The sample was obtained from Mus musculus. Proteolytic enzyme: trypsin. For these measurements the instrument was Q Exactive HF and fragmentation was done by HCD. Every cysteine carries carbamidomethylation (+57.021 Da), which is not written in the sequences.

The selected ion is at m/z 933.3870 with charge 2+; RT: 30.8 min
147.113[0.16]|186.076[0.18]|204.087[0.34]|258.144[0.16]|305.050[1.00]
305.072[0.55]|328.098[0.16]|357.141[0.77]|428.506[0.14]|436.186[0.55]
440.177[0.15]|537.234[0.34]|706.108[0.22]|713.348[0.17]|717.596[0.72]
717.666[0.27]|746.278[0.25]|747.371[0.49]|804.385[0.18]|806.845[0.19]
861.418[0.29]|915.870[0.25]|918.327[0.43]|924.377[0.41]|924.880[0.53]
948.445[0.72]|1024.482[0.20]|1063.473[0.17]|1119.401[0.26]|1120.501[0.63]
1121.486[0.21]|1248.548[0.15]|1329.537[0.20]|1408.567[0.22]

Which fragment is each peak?
147.11  y1
258.14  y2-H2O
357.14  b4
436.19  y3
440.18  b5-H2O
537.23  y4
746.28  b7
747.37  y6
861.42  y8
918.33  b9
924.38  prec-H2O^2+
924.88  prec-NH3^2+
948.45  y9
1063.47  y10
1119.40  b12
1120.50  y11
1248.55  y12
1329.54  b14

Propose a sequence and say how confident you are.
* PGSDTCQGDSGGPLTCEK	0.99

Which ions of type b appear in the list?
b4, b7, b9, b12 and b14.